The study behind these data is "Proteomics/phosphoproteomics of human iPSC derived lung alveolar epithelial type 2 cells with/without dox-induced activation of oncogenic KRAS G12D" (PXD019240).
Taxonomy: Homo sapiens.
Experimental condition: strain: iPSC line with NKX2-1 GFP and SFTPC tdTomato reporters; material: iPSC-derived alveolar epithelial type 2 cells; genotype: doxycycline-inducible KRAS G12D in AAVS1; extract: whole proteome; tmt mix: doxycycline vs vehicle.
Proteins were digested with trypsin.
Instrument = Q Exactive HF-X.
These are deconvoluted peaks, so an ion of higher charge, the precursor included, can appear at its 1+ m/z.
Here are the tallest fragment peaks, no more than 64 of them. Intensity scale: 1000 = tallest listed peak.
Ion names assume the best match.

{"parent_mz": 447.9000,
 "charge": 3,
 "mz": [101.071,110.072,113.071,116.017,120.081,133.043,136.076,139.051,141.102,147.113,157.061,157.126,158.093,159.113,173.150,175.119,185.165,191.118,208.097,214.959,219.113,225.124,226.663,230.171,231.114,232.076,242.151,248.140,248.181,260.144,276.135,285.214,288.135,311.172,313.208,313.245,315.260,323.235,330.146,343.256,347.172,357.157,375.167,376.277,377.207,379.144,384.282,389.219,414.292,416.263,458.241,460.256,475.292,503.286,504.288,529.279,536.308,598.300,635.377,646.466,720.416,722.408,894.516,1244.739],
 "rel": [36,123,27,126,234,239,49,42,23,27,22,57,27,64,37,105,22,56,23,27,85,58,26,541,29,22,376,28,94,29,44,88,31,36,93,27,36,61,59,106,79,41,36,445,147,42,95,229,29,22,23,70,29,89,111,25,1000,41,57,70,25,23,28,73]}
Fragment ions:
y1 +K[+229.1629]: 376.277
y2 +C[+57.0215]: 536.308
y3 +V: 635.377
y4 +S: 722.408
b2 +IQ: 242.151
b3 +F: 389.219
b4 +A: 460.256
y2-NH3^2: 260.144
b2-NH3: 225.124
internal FA-CO: 191.118
internal FA: 219.113
internal AC[+57.0215]: 232.076
internal QF-CO: 248.140
internal QF: 276.135
internal QFA: 347.172
internal FAC[+57.0215]: 379.144
imm. Q: 101.071
imm. F: 120.081
imm. C(cam): 133.043
cleaved tag: 230.171
Possible peptides:
1. IQFAC[+57.0215]SVC[+57.0215]K[+229.1629] [99%]
Mods: carbamidomethylation on C5, carbamidomethylation on C8 and a TMT 6/10/11-plex tag on K9
Calculated monoisotopic mass: 1340.6784 Da
Share of listed intensity explained: 61%
Bond coverage: 7 of 8
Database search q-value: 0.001
Species: Homo sapiens
Precursor neutral mass: 1340.678 Da